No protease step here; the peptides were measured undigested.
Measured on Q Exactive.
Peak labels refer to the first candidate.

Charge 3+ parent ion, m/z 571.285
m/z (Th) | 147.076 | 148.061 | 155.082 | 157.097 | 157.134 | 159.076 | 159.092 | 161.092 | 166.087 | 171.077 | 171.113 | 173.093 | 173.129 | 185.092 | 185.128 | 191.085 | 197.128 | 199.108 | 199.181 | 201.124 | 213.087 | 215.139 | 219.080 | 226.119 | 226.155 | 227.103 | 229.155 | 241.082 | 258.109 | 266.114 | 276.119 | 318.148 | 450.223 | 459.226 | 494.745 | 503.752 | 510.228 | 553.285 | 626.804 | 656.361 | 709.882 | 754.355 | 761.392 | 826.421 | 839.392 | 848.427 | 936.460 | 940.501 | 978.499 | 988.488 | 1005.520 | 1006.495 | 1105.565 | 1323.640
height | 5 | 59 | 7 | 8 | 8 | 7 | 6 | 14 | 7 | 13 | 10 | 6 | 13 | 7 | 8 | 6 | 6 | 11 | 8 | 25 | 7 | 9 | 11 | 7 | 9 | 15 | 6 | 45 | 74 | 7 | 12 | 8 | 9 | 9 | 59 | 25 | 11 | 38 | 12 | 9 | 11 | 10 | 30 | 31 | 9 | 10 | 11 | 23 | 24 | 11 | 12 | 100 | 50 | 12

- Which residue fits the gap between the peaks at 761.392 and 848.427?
  The distance between the peaks is 87.035, which fits the residue mass of serine (S), 87.032.

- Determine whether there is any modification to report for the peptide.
  Yes. Present: oxidation on M11.

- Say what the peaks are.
  * 148.061 = y1
* 157.134 = AL-28 internal
* 159.076 = SA internal
* 171.113 = AV internal
* 185.128 = AL internal
* 191.085 = M(ox)A-28 internal
* 219.080 = M(ox)A internal
* 258.109 = y2-18
* 276.119 = y2
* 318.148 = AVM(ox) internal
* 459.226 = b8-18^2+
* 494.745 = b9-18^2+
* 503.752 = b9^2+
* 553.285 = b10^2+
* 626.804 = b11^2+
* 761.392 = b6
* 848.427 = b7
* 978.499 = a9
* 988.488 = b9-18
* 1006.495 = b9
* 1105.565 = b10
* 1323.640 = b12

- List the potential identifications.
  TDLRFQSSAVM(ox)ALQE
Reliability: near certain, 99%

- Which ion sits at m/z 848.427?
  That's b7 at m/z 848.427, in other words the first 7 residues (TDLRFQS), charge 1+.

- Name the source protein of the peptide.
  Histone H3.1 (H3c1, P68433, Mus musculus), residues 81 to 95 (shared; other genes: 5).

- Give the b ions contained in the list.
  b6, b7, b9, b10, b11 and b12.

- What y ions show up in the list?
  y1 and y2.